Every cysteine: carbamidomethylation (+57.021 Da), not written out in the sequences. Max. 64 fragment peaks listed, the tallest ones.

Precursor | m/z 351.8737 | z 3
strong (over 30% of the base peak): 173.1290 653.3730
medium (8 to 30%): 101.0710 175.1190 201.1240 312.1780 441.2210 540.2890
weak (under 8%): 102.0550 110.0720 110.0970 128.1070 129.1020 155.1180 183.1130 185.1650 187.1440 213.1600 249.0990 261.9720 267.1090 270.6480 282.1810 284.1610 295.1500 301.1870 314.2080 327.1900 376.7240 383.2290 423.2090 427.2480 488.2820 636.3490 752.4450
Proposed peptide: TVTVLVEHR (0.99)
PTMs: none | Formula: C46H80N14O14 | Monoisotopic mass: 1052.5978 Da | Error: +1.4 ppm | Share of listed intensity explained: 88% | Cleavages seen: 7 of 8 | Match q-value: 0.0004 | Taxon: Burkholderia thailandensis | Measured neutral mass: 1052.599 Da | Order taken from the database: T1-V2
Matched peaks:
173.1290,a2
653.3730,y5
201.1240,b2
540.2890,y4
312.1780,y2
441.2210,y3
175.1190,y1
185.1650,int VL-CO
327.1900,y5(2+)
213.1600,int VL
314.2080,int TVL
110.0720,immonium H
752.4450,y6
183.1130,b2-H2O
636.3490,y5-NH3
284.1610,b3-H2O
427.2480,y7(2+)
270.6480,y4(2+)
423.2090,y3-H2O
295.1500,y2-NH3
249.0990,int EH-H2O
376.7240,y6(2+)
102.0550,immonium E
267.1090,int EH
383.2290,b4-H2O

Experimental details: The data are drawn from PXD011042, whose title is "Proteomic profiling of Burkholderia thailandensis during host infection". Organisms in this study: Homo sapiens and Burkholderia thailandensis. The proteins had been digested by trypsin. Instrument: Q Exactive.